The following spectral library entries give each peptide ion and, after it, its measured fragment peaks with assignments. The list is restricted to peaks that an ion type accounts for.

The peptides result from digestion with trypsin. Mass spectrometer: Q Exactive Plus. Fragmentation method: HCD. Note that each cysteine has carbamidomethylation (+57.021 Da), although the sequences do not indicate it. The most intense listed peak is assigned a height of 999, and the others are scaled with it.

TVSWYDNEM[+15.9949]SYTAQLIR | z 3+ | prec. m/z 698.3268
159.090, 207 imm(W)
173.128, 999 a2
175.118, 295 y1
183.112, 96 b2-H2O
201.122, 605 b2
288.202, 97 y2
401.286, 93 y3
529.346, 160 y4
600.382, 313 y5
701.428, 684 y6
864.495, 216 y7
951.521, 418 y8
1034.558, 113 y9-CH4SO
1098.561, 88 y9
ID confidence: near certain